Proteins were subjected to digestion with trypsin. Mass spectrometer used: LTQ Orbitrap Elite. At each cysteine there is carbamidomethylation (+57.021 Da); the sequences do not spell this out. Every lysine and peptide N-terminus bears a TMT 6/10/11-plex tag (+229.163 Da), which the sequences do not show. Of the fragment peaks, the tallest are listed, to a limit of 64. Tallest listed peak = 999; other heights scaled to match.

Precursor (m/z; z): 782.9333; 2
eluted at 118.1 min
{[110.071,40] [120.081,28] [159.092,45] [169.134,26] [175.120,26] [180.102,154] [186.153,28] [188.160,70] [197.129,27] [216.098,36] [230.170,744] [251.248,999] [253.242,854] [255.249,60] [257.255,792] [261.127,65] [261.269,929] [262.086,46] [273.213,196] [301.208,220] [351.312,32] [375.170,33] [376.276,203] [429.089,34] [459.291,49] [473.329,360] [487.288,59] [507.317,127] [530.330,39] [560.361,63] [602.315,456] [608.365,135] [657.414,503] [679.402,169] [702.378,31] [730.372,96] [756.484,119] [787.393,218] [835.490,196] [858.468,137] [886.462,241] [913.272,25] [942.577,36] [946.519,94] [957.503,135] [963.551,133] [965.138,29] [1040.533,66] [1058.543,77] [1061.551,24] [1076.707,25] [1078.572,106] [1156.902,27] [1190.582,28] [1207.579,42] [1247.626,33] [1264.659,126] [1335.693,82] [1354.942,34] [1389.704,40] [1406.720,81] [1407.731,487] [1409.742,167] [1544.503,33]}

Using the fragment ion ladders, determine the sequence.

For the precursor at m/z 782.9333 in charge state 2+, the neutral mass is 1563.852 Da.

y ladder from the C-terminus, baseline water + proton = 19.018:
y1 376.276: +357.258 = K(+229.16)
y2 507.317: +131.041 = M
y3 608.365: +101.048 = T
y4 679.402: +71.037 = A
y? 835.490: +156.088 = possibly R, or G + V
y? 963.551: +128.061 = Q
y? 1078.572: +115.021 = D
y? 1264.659: +186.087 = W
The gap from the last y ion to the whole peptide (MH+) is 300.20, which corresponds to A with the terminal +229.16

b ions read from the N-terminal end; the starting point is a proton (1.007):
b1 301.208: +300.201 = A with the terminal +229.16
b2 487.288: +186.080 = W
b3 602.315: +115.027 = D
b4 730.372: +128.057 = Q
b5 787.393: +57.021 = G
b6 886.462: +99.069 = V
b7 957.503: +71.041 = A
b8 1058.543: +101.040 = T
Step from the final b ion to the whole peptide (MH+ - H2O): 488.31 = possibly K(+229.16) + M

AWDQGVATMK is the matched peptide, and its calculated mass is 1563.848 Da.

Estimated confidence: 0.99
Peak labels:
ion	m/z
immonium W	159.092
cleaved tag	230.170
a1	273.213
b1	301.208
y1	376.276
a2	459.291
b2	487.288
y2	507.317
b3	602.315
y3	608.365
y4	679.402
a4	702.378
b4	730.372
b5	787.393
y6	835.490
a6	858.468
b6	886.462
y7-17	946.519
b7	957.503
y7	963.551
b8-18	1040.533
b8	1058.543
y8-17	1061.551
y8	1078.572
y9-17	1247.626
y9	1264.659